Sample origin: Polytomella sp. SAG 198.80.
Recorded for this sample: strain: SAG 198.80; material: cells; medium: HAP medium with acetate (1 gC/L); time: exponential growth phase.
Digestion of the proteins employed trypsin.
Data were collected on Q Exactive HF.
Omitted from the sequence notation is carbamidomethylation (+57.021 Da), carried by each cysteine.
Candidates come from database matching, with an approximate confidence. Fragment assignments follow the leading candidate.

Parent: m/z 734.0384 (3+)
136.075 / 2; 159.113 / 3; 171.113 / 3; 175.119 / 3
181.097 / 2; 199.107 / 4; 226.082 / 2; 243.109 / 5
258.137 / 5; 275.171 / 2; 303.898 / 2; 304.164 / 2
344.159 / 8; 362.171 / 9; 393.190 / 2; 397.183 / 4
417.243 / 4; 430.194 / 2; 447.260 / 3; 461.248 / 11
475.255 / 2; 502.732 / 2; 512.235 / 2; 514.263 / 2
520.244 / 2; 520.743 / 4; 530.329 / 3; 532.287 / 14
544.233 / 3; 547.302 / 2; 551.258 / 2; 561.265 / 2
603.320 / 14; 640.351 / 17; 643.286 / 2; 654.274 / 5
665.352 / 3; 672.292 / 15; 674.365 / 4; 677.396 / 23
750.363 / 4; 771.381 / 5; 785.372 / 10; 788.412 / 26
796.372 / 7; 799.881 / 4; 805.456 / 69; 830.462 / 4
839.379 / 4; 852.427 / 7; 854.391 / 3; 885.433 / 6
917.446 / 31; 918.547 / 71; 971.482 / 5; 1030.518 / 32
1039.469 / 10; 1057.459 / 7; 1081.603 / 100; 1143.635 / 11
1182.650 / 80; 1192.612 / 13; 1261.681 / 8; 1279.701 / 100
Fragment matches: 275.171 -> y2, 461.248 -> y3, 532.287 -> y4, 603.320 -> y5, 674.365 -> y6, 788.412 -> y7, 917.446 -> y8, 1030.518 -> y9, 1143.635 -> y10, 243.109 -> b2, 344.159 -> b3, 544.233 -> b5, 672.292 -> b6, 785.372 -> b7, 258.137 -> y4-NH3++, 771.381 -> y7-NH3, 226.082 -> b2-NH3, 397.183 -> b4-H2O, 654.274 -> b6-H2O, 839.379 -> b8-NH3, 1039.469 -> b10-H2O, 430.194 -> int QTAE
Peptide: NQTAEQIANSLLENAAAWQK
Assignment confidence: 0.99
Chemical formula: C94H150N28O33
Calculated monoisotopic mass: 2199.0920 Da
Mass error: +0.6 ppm
Bond coverage: 14 of 19
Protein: Thioredoxin domain-containing protein (PPAR00522_LOCUS1046, A0A7S0UJQ5)
Measured neutral mass: 2199.093 Da
Likely interfering peptide: SVPTYIQFILER [z=2] - 175.119 -> y1, 417.243 -> y3, 530.329 -> y4, 677.396 -> y5, 805.456 -> y6, 1081.603 -> y8, 1182.650 -> y9, 1279.701 -> y10